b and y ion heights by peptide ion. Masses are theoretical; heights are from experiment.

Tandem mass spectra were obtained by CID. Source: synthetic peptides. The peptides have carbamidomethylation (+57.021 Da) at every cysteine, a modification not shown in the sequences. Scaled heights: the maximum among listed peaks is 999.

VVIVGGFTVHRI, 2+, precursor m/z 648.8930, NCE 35
199.1441/72 <b2>
288.2030/95 <y2>
312.2282/228 <b3>
411.2966/65 <b4>
415.2376/14 <y7^2+>
425.2619/223 <y3>
443.7483/141 <y8^2+>
468.3181/81 <b5>
493.2825/287 <y9^2+>
524.3303/128 <y4>
525.3395/60 <b6>
549.8246/937 <y10^2+>
583.3456/608 <b11^2+>
599.3588/106 <y11^2+>
625.3780/224 <y5>
672.4079/34 <b7>
772.4464/95 <y6>
773.4556/85 <b8>
829.4679/338 <y7>
872.5240/35 <b9>
886.4894/999 <y8>
985.5578/370 <y9>
1009.5829/136 <b10>
1098.6418/167 <y10>
1165.6841/2 <b11>
1197.7102/2 <y11>

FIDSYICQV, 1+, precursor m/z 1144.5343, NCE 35
376.1867/99 <b3>
406.1755/201 <y3>
463.2187/21 <b4>
519.2595/212 <y4>
626.2820/369 <b5>
682.3229/110 <y5>
739.3661/619 <b6>
769.3549/129 <y6>
884.3818/148 <y7>
899.3968/501 <b7>
1027.4553/999 <b8>

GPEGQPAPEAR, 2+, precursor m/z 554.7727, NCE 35
155.0815/1 <b2>
175.1190/4 <y1>
246.1561/43 <y2>
272.1479/1 <y5^2+>
284.1241/114 <b3>
320.6743/4 <y6^2+>
341.1456/16 <b4>
384.7036/2 <y7^2+>
413.2143/1 <y8^2+>
469.2041/260 <b5>
472.2514/120 <y4>
477.7356/3 <y9^2+>
526.2620/15 <y10^2+>
543.2885/19 <y5>
566.2569/5 <b6>
637.2940/56 <b7>
640.3413/999 <y6>
734.3468/2 <b8>
768.3999/41 <y7>
825.4213/92 <y8>
863.3893/49 <b9>
934.4265/8 <b10>
954.4639/15 <y9>

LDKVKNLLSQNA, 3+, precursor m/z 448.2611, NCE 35
179.1103/1 <b3^2+>
204.0979/35 <y2>
229.1183/19 <b2>
292.6920/5 <b5^2+>
332.1565/7 <y3>
349.7134/6 <b6^2+>
357.2133/8 <b3>
406.2554/33 <b7^2+>
419.1885/999 <y4>
456.2816/11 <b4>
462.7975/185 <b8^2+>
506.3135/35 <b9^2+>
532.2725/7 <y5>
557.8326/22 <y10^2+>
570.3428/253 <b10^2+>
584.3766/10 <b5>
615.3461/32 <y11^2+>
627.3643/23 <b11^2+>
698.4196/6 <b6>
759.3995/1 <y7>
811.5036/8 <b7>
924.5877/4 <b8>
1011.6197/2 <b9>

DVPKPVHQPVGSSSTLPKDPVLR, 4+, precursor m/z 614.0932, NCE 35
175.1190/1 <y1>
194.1394/1 <y3^2+>
215.1026/30 <b2>
243.1535/1 <y6^3+>
269.1552/1 <b5^2+>
300.1792/1 <y5^2+>
312.1554/2 <b3>
333.5188/1 <b9^3+>
364.2267/2 <y6^2+>
387.2189/49 <b7^2+>
387.2714/49 <y3>
412.7531/84 <y7^2+>
414.5594/2 <b12^3+>
433.9138/5 <y12^3+>
440.2504/1 <b4>
443.5701/11 <b13^3+>
451.2481/382 <b8^2+>
452.9209/1 <y13^3+>
469.2951/6 <y8^2+>
484.3242/225 <y4>
506.2633/1 <b15^3+>
518.2946/281 <y15^3+>
519.8190/8 <y9^2+>
537.3031/2 <b5>
549.3087/49 <b10^2+>
560.9808/999 <y16^3+>
563.3350/11 <y10^2+>
576.3090/8 <b17^3+>
577.8195/12 <b11^2+>
599.3511/29 <y5>
606.6671/33 <y17^3+>
606.8510/33 <y11^2+>
621.3355/3 <b12^2+>
636.3715/8 <b6>
639.6899/4 <y18^3+>
650.3670/32 <y12^2+>
657.3495/133 <b19^3+>
664.8515/6 <b13^2+>
672.0408/306 <y19^3+>
678.8777/148 <y13^2+>
689.7005/7 <b20^3+>
708.3675/46 <b14^2+>
714.7392/47 <y20^3+>
722.7233/5 <b21^3+>
727.4461/11 <y6>
728.4119/53 <y14^2+>
747.0901/601 <y21^3+>
758.8914/23 <b15^2+>
760.4180/8 <b22^3+>
773.4304/108 <b7>
776.9383/991 <y15^2+>
780.1129/2 <y22^3+>
815.4334/36 <b16^2+>
824.4988/80 <y7>
840.9676/28 <y16^2+>
863.9598/2 <b17^2+>
901.4890/56 <b8>
909.4971/7 <y17^2+>
937.5829/3 <y8>
985.5208/1 <b19^2+>
1007.5576/29 <y19^2+>
1034.0471/1 <b20^2+>
1038.6306/3 <y9>
1071.6051/9 <y20^2+>
1083.5813/1 <b21^2+>
1097.6102/1 <b10>
1125.6626/1 <y10>
1140.1233/1 <b22^2+>
1212.6947/1 <y11>
1415.7278/3 <b14>
1629.8595/1 <b16>

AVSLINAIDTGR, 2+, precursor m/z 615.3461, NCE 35
232.1404/45 <y2>
258.1448/53 <b3>
316.6718/3 <y6^2+>
333.1881/147 <y3>
371.2289/139 <b4>
448.2150/559 <y4>
484.3130/308 <b5>
561.2991/454 <y5>
598.3559/131 <b6>
632.3362/263 <y6>
669.3930/199 <b7>
746.3792/999 <y7>
782.4771/244 <b8>
859.4632/498 <y8>
897.5040/90 <b9>
972.5472/87 <y9>
998.5517/49 <b10>
1055.5731/15 <b11>
1059.5793/297 <y10>
1158.6477/1 <y11>

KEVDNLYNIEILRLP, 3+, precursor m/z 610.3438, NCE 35
179.1103/1 <b3^2+>
193.1315/1 <y3^2+>
229.1547/52 <y2>
258.1448/4 <b2>
306.2156/20 <y5^2+>
350.1872/5 <b6^2+>
357.2133/19 <b3>
370.7369/29 <y6^2+>
385.2558/173 <y3>
427.2789/47 <y7^2+>
431.7189/15 <b7^2+>
472.2402/17 <b4>
484.3004/23 <y8^2+>
488.7404/81 <b8^2+>
498.3398/273 <y4>
545.2824/335 <b9^2+>
565.8320/53 <y9^2+>
586.2831/36 <b5>
609.8037/1 <b10^2+>
611.4239/2 <y5>
622.3741/4 <y10^2+>
666.3457/271 <b11^2+>
679.3956/9 <y11^2+>
699.3672/60 <b6>
722.8878/173 <b12^2+>
736.9090/10 <y12^2+>
740.4665/278 <y6>
786.4432/6 <y13^2+>
800.9383/508 <b13^2+>
853.5505/26 <y7>
857.4803/999 <b14^2+>
862.4305/55 <b7>
967.5935/23 <y8>
976.4734/111 <b8>
1089.5575/38 <b9>
1130.6569/1 <y9>
1218.6001/25 <b10>
1243.7408/1 <y10>
1331.6842/2 <b11>
1357.7838/1 <y11>
1571.8792/1 <y13>

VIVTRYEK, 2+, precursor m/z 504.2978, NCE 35
147.1128/13 <y1>
213.1598/180 <b2>
276.1554/13 <y2>
285.1921/1 <b5^2+>
312.2282/26 <b3>
348.6874/3 <y5^2+>
398.2216/349 <y6^2+>
413.2758/14 <b4>
431.2451/21 <b7^2+>
439.2187/39 <y3>
454.7636/253 <y7^2+>
569.3770/45 <b5>
595.3198/56 <y4>
696.3675/264 <y5>
732.4403/41 <b6>
795.4359/999 <y6>
861.4828/235 <b7>
908.5200/32 <y7>